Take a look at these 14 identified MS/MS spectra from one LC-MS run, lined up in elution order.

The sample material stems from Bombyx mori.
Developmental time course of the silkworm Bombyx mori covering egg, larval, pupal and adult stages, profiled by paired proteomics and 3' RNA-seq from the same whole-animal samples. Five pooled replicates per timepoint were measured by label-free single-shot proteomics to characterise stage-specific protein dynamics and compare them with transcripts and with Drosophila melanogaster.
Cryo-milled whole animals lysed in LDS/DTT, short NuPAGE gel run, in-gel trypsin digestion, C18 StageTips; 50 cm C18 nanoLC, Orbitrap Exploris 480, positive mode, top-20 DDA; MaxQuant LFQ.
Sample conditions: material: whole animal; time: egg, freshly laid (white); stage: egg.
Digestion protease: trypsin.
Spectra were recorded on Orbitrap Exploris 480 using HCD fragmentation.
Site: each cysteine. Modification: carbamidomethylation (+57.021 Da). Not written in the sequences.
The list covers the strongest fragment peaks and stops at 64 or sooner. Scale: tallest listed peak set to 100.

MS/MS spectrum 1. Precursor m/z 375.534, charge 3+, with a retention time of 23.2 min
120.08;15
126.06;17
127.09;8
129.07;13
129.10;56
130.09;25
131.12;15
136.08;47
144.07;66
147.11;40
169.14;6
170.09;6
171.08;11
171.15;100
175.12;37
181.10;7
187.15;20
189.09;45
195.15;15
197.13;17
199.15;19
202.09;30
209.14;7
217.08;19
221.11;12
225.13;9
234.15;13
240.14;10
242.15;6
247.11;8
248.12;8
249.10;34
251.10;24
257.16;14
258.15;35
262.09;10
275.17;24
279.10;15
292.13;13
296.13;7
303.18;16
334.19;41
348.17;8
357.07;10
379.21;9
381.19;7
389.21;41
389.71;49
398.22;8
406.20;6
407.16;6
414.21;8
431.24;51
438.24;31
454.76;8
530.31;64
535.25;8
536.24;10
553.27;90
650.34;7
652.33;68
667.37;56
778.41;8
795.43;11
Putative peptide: DTIQHVQQR (confidence 99%)
Mods: none | Formula: C46H77N17O16 | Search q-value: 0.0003
Fragment matches:
y1: 175.12
a2: 189.09
b2: 217.08
y2: 303.18
y5^2+: 334.19
internal IQH: 379.21
y6-NH3^2+: 389.71
y6^2+: 398.22
y3-NH3: 414.21
y3: 431.24
y7^2+: 454.76
y4: 530.31
y5-NH3: 650.34
y5: 667.37
y6-NH3: 778.41
y6: 795.43

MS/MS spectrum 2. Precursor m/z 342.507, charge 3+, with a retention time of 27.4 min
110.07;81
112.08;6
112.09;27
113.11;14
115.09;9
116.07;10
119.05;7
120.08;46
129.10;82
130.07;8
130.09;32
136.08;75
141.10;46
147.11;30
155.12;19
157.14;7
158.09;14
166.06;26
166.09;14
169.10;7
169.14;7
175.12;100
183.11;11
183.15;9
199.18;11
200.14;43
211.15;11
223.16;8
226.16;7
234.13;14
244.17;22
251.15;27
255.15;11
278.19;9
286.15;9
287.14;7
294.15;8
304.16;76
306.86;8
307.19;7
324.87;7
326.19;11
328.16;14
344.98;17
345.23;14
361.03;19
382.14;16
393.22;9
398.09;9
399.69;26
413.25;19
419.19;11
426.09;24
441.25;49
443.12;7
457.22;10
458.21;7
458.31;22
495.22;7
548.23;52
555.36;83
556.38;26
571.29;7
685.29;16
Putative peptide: NIIHEDER (confidence 99%)
Mods: none | Formula: C42H68N14O16 | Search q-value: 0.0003 | Protein: COP9 signalosome complex subunit 4 (A0A8R2R4I3) | Species: Bombyx mori
Fragment matches:
immonium H: 110.07
immonium R-NH3: 112.09
y1-NH3: 158.09
y1: 175.12
a2: 200.14
y2-H2O: 286.15
y2-NH3: 287.14
y2: 304.16
internal HED: 382.14
y6^2+: 399.69
y3: 419.19
internal IHED: 495.22
y4: 548.23
y5: 685.29

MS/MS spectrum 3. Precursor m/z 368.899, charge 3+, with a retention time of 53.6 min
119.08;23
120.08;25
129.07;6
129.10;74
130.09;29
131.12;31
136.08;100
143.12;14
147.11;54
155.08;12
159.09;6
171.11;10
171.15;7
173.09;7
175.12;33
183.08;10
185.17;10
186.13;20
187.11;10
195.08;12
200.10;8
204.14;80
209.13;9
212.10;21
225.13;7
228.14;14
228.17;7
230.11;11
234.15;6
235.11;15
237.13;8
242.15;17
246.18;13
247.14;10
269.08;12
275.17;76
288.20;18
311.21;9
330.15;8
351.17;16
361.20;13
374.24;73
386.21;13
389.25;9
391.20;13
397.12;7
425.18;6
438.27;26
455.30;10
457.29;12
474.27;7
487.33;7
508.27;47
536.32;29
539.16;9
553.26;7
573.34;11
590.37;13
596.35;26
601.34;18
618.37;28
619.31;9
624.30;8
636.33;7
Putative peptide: KVLNYIVAGK (confidence 99%)
Mods: none | Formula: C52H89N13O13 | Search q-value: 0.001 | Protein: Mitochondrial aldehyde dehydrogenase (692889, Q2F5Y9) | Species: Bombyx mori
Fragment matches:
internal AG: 129.07
y1-H2O: 129.10
y1-NH3: 130.09
immonium Y: 136.08
internal VA-CO: 143.12
y1: 147.11
internal VA: 171.11
y2-H2O: 186.13
y2-NH3: 187.11
y2: 204.14
internal LN: 228.14
b2: 228.17
y3: 275.17
y4: 374.24
b4-NH3: 438.27
b4: 455.30
y5: 487.33
a5: 590.37
b5-NH3: 601.34
b5: 618.37

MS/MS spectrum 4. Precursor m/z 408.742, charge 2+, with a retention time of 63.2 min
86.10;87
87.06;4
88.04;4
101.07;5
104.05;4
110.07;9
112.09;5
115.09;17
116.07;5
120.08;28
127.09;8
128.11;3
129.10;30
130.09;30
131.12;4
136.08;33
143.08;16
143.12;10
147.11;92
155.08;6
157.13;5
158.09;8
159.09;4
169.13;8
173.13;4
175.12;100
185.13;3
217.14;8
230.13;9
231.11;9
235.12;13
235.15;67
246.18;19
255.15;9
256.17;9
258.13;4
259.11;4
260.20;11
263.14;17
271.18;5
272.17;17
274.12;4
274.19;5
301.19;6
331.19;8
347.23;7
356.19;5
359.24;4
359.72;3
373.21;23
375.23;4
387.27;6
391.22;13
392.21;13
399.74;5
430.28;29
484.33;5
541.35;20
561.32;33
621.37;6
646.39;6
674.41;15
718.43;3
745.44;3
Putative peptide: AALMAAIR (confidence 99%)
Mods: none | Formula: C35H65N11O9S | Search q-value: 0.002 | Protein: GB1/RHD3-type G domain-containing protein (101737960, A0A8R2ANI8) | Species: Bombyx mori
Fragment matches:
immonium L/I: 86.10
immonium M: 104.05
immonium R-NH3: 112.09
a2: 115.09
b2: 143.08
y1-NH3: 158.09
y1: 175.12
b3: 256.17
y2-NH3: 271.18
internal MAA: 274.12
y3: 359.24
precursor-H2O^2+: 399.74
y4: 430.28
y5: 561.32
y6: 674.41
y7: 745.44

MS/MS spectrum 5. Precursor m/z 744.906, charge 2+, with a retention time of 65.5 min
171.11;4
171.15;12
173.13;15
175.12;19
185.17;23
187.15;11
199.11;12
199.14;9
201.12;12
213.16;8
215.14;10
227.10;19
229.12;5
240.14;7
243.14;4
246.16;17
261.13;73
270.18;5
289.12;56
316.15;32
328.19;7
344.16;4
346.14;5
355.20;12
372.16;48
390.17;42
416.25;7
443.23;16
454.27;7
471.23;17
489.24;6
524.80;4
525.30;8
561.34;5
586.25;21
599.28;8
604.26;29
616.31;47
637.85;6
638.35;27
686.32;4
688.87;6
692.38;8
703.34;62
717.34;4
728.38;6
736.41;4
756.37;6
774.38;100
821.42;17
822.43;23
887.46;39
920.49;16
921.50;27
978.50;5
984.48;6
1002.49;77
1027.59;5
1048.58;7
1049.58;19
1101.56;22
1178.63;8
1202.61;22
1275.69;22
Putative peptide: LTPEKVEMATLTR (confidence 90%)
Mods: none | Formula: C64H113N17O21S | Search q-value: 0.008 | Protein: Proteasome subunit alpha type (A0A8R2M533) | Species: Bombyx mori
Fragment matches:
y1: 175.12
a2: 187.15
b2: 215.14
y9^2+: 524.80
y5: 561.34
y11^2+: 637.85
y6: 692.38
precursor-NH3^2+: 736.41
y7: 821.42
y8: 920.49

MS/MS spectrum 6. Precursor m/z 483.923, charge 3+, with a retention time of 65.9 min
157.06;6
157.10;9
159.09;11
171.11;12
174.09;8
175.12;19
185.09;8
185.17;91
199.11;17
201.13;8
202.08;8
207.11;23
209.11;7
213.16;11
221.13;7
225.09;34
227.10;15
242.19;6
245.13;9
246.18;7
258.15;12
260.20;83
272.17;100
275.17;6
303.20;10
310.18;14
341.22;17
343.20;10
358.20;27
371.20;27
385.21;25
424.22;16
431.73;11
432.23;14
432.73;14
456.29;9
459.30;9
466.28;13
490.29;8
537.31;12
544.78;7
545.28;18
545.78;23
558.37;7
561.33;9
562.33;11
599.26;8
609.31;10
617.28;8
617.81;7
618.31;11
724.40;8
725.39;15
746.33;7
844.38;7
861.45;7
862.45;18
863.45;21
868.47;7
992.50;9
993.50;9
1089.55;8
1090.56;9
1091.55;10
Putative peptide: SFAHSSFQVALQK (confidence 90%)
Mods: none | Formula: C66H100N18O19 | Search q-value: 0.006
Fragment matches:
a2: 207.11
y2-NH3: 258.15
y2: 275.17
y4: 459.30
y5: 558.37
b6-H2O: 599.26
b6: 617.28
b7-H2O: 746.33

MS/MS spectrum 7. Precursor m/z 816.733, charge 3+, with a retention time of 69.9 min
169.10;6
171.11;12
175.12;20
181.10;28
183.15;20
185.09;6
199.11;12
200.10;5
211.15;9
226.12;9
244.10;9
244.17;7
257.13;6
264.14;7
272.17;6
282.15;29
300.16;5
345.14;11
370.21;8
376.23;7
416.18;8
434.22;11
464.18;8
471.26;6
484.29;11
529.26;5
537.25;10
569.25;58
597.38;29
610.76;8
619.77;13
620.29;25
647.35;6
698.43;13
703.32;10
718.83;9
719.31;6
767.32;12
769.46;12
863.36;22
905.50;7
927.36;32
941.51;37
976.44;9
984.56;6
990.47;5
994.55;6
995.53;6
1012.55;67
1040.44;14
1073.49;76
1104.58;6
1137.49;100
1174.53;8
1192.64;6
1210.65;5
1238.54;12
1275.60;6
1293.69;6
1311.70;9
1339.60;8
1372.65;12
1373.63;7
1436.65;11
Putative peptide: KVNAAITAGDAPTTPLCM[Oxidation]GECVR (confidence 99%)
Mods: oxidation on M18 | Formula: C100H170N30O35S3 | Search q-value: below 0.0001 | Protein: Gephyrin (BmGphn, A0A2Z6BY24) | Species: Bombyx mori
Fragment matches:
internal AP: 169.10
internal PT-CO: 171.11
y1: 175.12
internal PT-H2O: 181.10
internal PT: 199.11
b2-NH3: 211.15
internal AGD: 244.10
internal NAA: 257.13
internal PTT-H2O: 282.15
internal PTT: 300.16
internal TAGD: 345.14
internal NAAI: 370.21
b8-H2O^2+: 376.23
y3: 434.22
y7^2+: 464.18
b10^2+: 471.26
b5: 484.29
y9-CH4SO^2+: 537.25
y9^2+: 569.25
b6: 597.38
y10-H2O^2+: 610.76
y10^2+: 619.77
y5: 620.29
b14-H2O^2+: 647.35
b7: 698.43
y6-CH4SO: 703.32
y12^2+: 718.83
y6: 767.32
b8: 769.46
y7-CH4SO: 863.36
y7: 927.36
b10: 941.51
y8-CH4SO: 976.44
a11: 984.56
b11-H2O: 994.55
b11-NH3: 995.53
b11: 1012.55
y8: 1040.44
y9-CH4SO: 1073.49
y9: 1137.49
b13-H2O: 1192.64
b13: 1210.65
y10: 1238.54
b14-H2O: 1293.69
b14: 1311.70
y11: 1339.60
y12-CH4SO: 1372.65
y12: 1436.65

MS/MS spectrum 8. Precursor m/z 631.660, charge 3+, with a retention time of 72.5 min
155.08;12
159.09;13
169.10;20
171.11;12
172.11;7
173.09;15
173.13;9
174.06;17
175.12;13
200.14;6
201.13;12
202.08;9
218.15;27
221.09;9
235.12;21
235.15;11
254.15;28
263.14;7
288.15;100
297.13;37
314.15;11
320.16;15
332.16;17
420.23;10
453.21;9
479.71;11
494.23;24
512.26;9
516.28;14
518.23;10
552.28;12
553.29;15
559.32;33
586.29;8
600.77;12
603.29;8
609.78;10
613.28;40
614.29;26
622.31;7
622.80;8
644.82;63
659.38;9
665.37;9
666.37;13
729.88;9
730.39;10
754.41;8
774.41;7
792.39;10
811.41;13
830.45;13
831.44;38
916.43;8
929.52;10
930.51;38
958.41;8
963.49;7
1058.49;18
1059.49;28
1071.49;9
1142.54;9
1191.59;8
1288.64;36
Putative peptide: ATVYGIPSCVDRENIAK (confidence 90%)
Mods: only the fixed ones | Formula: C81H133N23O27S | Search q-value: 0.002 | Protein: E1 ubiquitin-activating enzyme (A0A8R2AJ07) | Species: Bombyx mori
Fragment matches:
b2-H2O: 155.08
b2: 173.09
y2-H2O: 200.14
y2-NH3: 201.13
y2: 218.15
b3-H2O: 254.15
internal VYG: 320.16
y11^2+: 644.82
y13^2+: 729.88
y14^2+: 811.41
y10: 1191.59
y11: 1288.64

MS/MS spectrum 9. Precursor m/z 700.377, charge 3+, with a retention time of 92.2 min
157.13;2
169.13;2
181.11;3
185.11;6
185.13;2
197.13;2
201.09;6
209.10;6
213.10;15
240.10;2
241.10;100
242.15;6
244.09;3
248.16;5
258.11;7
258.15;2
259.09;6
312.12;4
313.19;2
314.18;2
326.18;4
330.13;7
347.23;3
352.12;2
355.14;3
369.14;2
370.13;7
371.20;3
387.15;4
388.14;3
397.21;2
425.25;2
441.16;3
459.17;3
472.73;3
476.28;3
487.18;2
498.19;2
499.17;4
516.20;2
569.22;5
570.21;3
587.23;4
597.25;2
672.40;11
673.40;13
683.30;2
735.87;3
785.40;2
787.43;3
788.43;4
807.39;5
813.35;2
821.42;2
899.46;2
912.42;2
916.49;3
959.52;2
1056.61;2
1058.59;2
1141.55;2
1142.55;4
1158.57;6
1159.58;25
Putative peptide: HAQMEPLHVNLAEVAALQK (confidence 90%)
Mods: none | Formula: C92H151N27O27S | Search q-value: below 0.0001 | Protein: MOSC domain-containing protein (692954, A0A8R2RB64) | Species: Bombyx mori
Fragment matches:
a2: 181.11
b2: 209.10
y2-NH3: 258.15
b8^2+: 472.73
b5: 597.25
b13^2+: 735.87
b14^2+: 785.40
b7: 807.39
y10: 1056.61

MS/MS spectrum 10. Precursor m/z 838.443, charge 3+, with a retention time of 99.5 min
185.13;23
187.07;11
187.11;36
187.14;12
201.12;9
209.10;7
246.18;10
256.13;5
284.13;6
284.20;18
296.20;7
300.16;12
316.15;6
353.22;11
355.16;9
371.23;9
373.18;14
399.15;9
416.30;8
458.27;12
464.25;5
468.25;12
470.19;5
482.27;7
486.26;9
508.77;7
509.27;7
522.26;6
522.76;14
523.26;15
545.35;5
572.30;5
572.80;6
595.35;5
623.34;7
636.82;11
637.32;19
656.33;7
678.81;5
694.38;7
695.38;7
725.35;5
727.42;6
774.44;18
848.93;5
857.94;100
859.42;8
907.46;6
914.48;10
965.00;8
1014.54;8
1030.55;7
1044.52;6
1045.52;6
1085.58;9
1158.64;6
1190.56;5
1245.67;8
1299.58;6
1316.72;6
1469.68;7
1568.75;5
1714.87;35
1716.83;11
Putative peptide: SVEGLVTIPGEDASKEDQIEGLVK (confidence 99%)
Mods: none | Formula: C108H181N27O41 | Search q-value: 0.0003 | Protein: Enolase-phosphatase E1 (A0A8R2R8M9) | Species: Bombyx mori
Fragment matches:
internal EG: 187.07
b2: 187.11
internal VT: 201.12
y2: 246.18
internal PGE: 284.13
internal EGL: 300.16
b3: 316.15
b4-H2O: 355.16
internal GLVT: 371.23
b4: 373.18
internal PGED: 399.15
a5: 458.27
b5-H2O: 468.25
internal PGEDA: 470.19
b5: 486.26
y11^2+: 623.34
y16-H2O^2+: 848.93
y16^2+: 857.94
y17^2+: 914.48
y18^2+: 965.00
y19^2+: 1014.54
y9: 1030.55
y10: 1158.64
y11: 1245.67
y12: 1316.72
y16: 1714.87

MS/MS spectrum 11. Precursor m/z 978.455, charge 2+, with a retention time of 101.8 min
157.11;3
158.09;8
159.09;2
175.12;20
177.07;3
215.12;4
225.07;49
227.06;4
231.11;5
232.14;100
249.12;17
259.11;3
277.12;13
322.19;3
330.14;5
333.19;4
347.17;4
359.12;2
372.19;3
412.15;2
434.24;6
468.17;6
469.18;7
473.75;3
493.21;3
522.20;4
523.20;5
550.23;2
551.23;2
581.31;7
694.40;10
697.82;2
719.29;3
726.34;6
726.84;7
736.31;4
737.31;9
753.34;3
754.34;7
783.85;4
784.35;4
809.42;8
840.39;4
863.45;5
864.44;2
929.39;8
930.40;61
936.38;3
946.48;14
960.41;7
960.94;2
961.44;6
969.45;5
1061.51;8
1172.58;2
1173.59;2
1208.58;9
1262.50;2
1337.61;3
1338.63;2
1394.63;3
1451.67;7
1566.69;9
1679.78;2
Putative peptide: EFLDGGEFDHDLFTSAR (confidence 90%)
Mods: none | Formula: C87H122N22O30 | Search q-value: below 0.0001 | Protein: Presequence protease, mitochondrial (A0A8R2AIX7) | Species: Bombyx mori
Fragment matches:
y1-H2O: 157.11
y1-NH3: 158.09
y1: 175.12
a2: 249.12
b2-H2O: 259.11
b2: 277.12
y3: 333.19
internal DGGE: 359.12
b3-H2O: 372.19
y4: 434.24
y8^2+: 473.75
y5: 581.31
y12^2+: 697.82
y13^2+: 726.34
y13^2+ isotope: 726.84
y14^2+: 783.85
y14^2+ isotope: 784.35
y7: 809.42
y15^2+: 840.39
y8: 946.48
precursor-H2O^2+: 969.45
y9: 1061.51
y10: 1208.58
b11: 1262.50
y12: 1394.63
y13: 1451.67
y14: 1566.69
y15: 1679.78

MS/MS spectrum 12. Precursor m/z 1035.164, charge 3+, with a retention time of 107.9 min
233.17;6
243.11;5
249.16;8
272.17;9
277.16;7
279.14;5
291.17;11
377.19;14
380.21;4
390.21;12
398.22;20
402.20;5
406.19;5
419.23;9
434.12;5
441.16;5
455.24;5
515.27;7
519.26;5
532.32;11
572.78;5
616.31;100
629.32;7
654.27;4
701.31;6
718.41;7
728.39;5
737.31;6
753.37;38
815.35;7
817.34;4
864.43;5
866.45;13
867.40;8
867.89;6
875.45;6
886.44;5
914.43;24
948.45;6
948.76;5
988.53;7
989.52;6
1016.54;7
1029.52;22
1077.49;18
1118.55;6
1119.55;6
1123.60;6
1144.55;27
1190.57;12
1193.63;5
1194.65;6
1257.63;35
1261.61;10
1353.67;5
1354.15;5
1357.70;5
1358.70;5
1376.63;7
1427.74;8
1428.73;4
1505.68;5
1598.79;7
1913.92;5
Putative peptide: FLHGMDNVYLADEGNGIIDYLHPEGTGR (confidence 99%)
Mods: none | Formula: C137H203N37O44S | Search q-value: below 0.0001
Fragment matches:
a2: 233.17
internal YL-CO: 249.16
internal YL: 277.16
y7^2+: 377.19
b3-H2O: 380.21
y4: 390.21
b3: 398.22
internal HGMD: 441.16
b4: 455.24
y9^2+: 515.27
y5: 519.26
y10^2+: 572.78
y6: 616.31
y11^2+: 629.32
b6: 701.31
y7: 753.37
b7: 815.35
y16^2+: 864.43
y8: 866.45
a8: 886.44
b8: 914.43
y18-H2O^2+: 948.45
y9: 1029.52
b9: 1077.49
y10: 1144.55
b10: 1190.57
y11: 1257.63
b11: 1261.61
b12: 1376.63
y13: 1427.74
b13: 1505.68
y15: 1598.79
y18: 1913.92

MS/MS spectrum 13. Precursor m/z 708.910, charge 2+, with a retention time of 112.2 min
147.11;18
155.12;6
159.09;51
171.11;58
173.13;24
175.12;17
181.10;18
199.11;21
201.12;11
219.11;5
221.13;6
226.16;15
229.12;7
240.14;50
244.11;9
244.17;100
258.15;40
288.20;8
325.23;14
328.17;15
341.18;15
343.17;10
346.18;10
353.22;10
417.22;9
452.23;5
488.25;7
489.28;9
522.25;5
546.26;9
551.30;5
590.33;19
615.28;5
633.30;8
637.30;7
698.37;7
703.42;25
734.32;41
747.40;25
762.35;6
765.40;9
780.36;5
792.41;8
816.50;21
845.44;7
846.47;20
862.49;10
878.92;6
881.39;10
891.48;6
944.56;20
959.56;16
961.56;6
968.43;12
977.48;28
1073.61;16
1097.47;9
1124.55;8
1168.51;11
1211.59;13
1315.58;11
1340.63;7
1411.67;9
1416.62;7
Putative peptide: GLSSLLVGTLDSVR (confidence 90%)
Mods: none | Formula: C61H109N17O21 | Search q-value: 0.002
Fragment matches:
b2: 171.11
y1: 175.12
b3-H2O: 240.14
b3: 258.15
y7: 747.40
y8: 846.47
y9: 959.56
Further peaks fit a co-eluting peptide: VGWEQLLTSINR (2+), giving y4 489.28, y5 590.33, y6 703.42, y7 816.50, y8 944.56, y9 1073.61

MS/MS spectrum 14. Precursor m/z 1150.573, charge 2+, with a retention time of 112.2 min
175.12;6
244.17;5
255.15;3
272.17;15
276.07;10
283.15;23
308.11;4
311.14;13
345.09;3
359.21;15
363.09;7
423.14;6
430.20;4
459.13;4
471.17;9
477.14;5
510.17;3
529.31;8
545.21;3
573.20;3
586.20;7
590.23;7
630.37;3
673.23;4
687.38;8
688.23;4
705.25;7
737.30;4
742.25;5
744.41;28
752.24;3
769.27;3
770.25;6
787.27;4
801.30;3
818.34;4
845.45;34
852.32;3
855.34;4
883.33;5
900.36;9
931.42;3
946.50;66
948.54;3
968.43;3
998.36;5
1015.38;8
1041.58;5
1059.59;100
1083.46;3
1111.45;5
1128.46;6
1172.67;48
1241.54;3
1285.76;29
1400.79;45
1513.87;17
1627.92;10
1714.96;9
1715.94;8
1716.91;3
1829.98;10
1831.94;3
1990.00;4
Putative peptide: YFCDSNLDLILTTGGTGLSPR (confidence 99%)
Mods: only the fixed ones | Formula: C100H158N26O34S | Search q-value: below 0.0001 | Protein: Gephyrin (BmGphn, A0A2Z6BY24) | Species: Bombyx mori
Fragment matches:
y1: 175.12
y2-NH3: 255.15
y2: 272.17
internal CD: 276.07
a2: 283.15
internal FC: 308.11
b2: 311.14
y3: 359.21
internal FCD: 423.14
internal DSNL: 430.20
b3: 471.17
internal CDSN: 477.14
internal FCDS: 510.17
y5: 529.31
b4: 586.20
y6: 630.37
b5: 673.23
y7: 687.38
y8: 744.41
b6-H2O: 769.27
b6-NH3: 770.25
b6: 787.27
y9: 845.45
b7-NH3: 883.33
b7: 900.36
y10: 946.50
b8-NH3: 998.36
y11-H2O: 1041.58
y11: 1059.59
b9-NH3: 1111.45
y12: 1172.67
y13: 1285.76
y14: 1400.79
y15: 1513.87
y16: 1627.92
y17: 1714.96
y18: 1829.98
y19: 1990.00